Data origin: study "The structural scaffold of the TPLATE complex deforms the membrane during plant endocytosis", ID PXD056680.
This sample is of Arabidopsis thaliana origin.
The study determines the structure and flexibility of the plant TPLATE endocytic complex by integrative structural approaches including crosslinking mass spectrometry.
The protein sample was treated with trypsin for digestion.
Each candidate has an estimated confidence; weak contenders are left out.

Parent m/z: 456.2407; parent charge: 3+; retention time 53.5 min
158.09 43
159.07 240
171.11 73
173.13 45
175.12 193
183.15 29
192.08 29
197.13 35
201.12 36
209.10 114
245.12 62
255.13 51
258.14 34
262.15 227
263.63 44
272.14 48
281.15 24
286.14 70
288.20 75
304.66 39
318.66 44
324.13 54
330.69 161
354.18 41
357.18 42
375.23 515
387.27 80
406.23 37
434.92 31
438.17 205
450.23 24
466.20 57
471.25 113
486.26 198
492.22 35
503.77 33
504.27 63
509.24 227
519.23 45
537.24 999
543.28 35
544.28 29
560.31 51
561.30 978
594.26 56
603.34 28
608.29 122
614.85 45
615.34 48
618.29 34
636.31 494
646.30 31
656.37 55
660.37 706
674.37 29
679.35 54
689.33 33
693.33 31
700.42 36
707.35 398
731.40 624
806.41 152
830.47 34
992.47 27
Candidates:
  AHDGGVVAVE(cam)LSR (prob. 90%)
Elemental formula: C57H95N19O20
Precursor mass error: +0.1 ppm
Share of listed intensity explained: 80%
Cleavages seen: 10 of 12
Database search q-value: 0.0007
Observed mass: 1365.700 Da
Annotated peaks:
158.09 43 y1-NH3
159.07 240 ?
171.11 73 internal-VA
173.13 45 internal-LS-CO
175.12 193 y1
183.15 29 ?
192.08 29 ?
197.13 35 ?
201.12 36 internal-LS
209.10 114 b2
245.12 62 y2-NH3
255.13 51 ?
258.14 34 internal-VE(cam)-CO
262.15 227 y2
263.63 44 ?
272.14 48 y4-H2O(2+)
281.15 24 y4(2+)
286.14 70 internal-VE(cam)
288.20 75 ?
304.66 39 ?
318.66 44 b7(2+)
324.13 54 b3
330.69 161 y5(2+)
354.18 41 b8(2+)
357.18 42 internal-AVE(cam)
375.23 515 y3
387.27 80 ?
406.23 37 ?
434.92 31 ?
438.17 205 b5
450.23 24 p-H2O(3+)
466.20 57 ?
471.25 113 ?
486.26 198 ?
492.22 35 ?
503.77 33 ?
504.27 63 ?
509.24 227 a6
519.23 45 b6-H2O
537.24 999 b6
543.28 35 y4-H2O
544.28 29 y4-NH3
560.31 51 ?
561.30 978 y4
594.26 56 ?
603.34 28 ?
608.29 122 ?
614.85 45 ?
615.34 48 ?
618.29 34 b7-H2O
636.31 494 b7
646.30 31 ?
656.37 55 ?
660.37 706 y5
674.37 29 ?
679.35 54 a8
689.33 33 b8-H2O
693.33 31 ?
700.42 36 ?
707.35 398 b8
731.40 624 y6
806.41 152 b9
830.47 34 y7
992.47 27 b10